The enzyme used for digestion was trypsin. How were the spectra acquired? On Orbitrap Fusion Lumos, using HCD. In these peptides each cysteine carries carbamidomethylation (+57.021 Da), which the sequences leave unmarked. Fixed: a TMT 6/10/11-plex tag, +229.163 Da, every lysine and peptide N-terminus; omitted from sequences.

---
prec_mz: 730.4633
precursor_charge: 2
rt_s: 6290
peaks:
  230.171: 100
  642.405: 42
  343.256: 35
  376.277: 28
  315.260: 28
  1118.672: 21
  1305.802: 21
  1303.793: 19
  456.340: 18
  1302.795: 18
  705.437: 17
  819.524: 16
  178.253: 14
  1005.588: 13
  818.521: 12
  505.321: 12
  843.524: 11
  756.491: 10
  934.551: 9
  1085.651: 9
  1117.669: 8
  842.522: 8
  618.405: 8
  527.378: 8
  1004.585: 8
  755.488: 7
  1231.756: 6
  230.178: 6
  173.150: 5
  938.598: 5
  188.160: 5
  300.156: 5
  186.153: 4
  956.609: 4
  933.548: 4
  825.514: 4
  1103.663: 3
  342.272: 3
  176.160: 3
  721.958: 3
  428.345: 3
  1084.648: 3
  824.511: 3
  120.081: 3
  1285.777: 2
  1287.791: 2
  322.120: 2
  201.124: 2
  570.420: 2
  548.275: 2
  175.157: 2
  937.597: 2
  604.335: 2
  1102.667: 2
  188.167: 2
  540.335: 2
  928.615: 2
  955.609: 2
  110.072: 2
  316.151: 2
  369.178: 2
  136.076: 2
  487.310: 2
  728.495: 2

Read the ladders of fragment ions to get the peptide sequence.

Given a precursor m/z of 730.4633 and a charge of 2+, the neutral mass equals 1458.912 Da.

y ladder, starting at 19.018 for water plus a proton, read from the C-terminus:
y1 376.277: +357.259 = K(+229.16)
y2 505.321: +129.044 = E
y3 618.405: +113.084 = L/I
y4 705.437: +87.032 = S
y5 818.521: +113.084 = L/I
y6 933.548: +115.027 = D
y7 1004.585: +71.037 = A
y8 1117.669: +113.084 = L/I
Final y -> MH+: 342.25 = L/I with the terminal +229.16

With a proton (1.007) as the starting point, the b ladder from the N-terminus reads:
b1 343.256: +342.249 = L/I with the terminal +229.16
b2 456.340: +113.084 = L/I
b3 527.378: +71.038 = A
b4 642.405: +115.027 = D
b5 755.488: +113.083 = L/I
b6 842.522: +87.034 = S
b7 955.609: +113.087 = L/I
b8 1084.648: +129.039 = E
Subtract the last b ion from the whole peptide (MH+, less water): 357.26 = K(+229.16)

Matched to ILADISLEK, 1458.906 Da calc. The masses do not tell L from I, so that choice is not read from the ladders.

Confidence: 0.99
What each peak is:
201.124 IS internal
230.171 cleaved tag
300.156 LAD internal
315.260 a1
316.151 DIS internal
343.256 b1
376.277 y1
428.345 a2
456.340 b2
487.310 y2-H2O
505.321 y2
527.378 b3
618.405 y3
642.405 b4
705.437 y4
755.488 b5
818.521 y5
824.511 b6-H2O
842.522 b6
933.548 y6
937.597 b7-H2O
955.609 b7
1004.585 y7
1084.648 b8
1117.669 y8